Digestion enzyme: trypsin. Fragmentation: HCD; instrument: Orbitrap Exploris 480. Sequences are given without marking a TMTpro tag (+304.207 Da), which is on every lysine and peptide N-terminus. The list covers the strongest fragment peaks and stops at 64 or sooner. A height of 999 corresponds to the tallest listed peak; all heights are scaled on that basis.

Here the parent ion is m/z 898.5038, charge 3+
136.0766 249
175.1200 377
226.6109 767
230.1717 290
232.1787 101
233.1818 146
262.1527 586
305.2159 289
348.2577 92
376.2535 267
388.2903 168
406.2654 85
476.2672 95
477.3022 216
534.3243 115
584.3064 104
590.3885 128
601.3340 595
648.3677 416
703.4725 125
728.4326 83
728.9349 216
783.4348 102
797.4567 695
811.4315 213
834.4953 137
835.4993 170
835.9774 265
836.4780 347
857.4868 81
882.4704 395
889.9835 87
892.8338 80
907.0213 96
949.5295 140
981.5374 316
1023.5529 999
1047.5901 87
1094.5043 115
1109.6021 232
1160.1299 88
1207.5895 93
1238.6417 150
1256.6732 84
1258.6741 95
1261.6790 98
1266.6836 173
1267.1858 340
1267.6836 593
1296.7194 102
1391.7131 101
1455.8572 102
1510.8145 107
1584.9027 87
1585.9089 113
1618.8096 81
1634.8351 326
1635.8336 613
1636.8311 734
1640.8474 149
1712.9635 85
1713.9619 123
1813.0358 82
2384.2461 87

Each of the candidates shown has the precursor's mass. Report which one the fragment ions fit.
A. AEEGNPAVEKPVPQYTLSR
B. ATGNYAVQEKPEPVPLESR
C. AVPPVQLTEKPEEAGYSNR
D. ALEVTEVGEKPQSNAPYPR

Best fit: B
Matches (b and y ions) = 5 for A, 19 for B, 2 for C and 2 for D.

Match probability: 99%
Fragment matches: [(136.0766, "imm(Y)"), (175.1200, "y1"), (262.1527, "y2"), (305.2159, "intact tag"), (348.2577, "a1"), (376.2535, "b1"), (477.3022, "b2"), (534.3243, "b3"), (584.3064, "y5-NH3"), (601.3340, "y5"), (648.3677, "b4"), (728.4326, "y10(2+)"), (783.4348, "a5"), (797.4567, "y7"), (811.4315, "b5"), (835.9774, "b10(2+)"), (836.4780, "b10(2+) iso1"), (882.4704, "b6"), (892.8338, "precursor-NH3(3+)"), (981.5374, "b7"), (1023.5529, "y9"), (1109.6021, "b8"), (1238.6417, "b9"), (1455.8572, "y10"), (1584.9027, "y11"), (1585.9089, "y11 iso1"), (1712.9635, "y12"), (1713.9619, "y12 iso1")]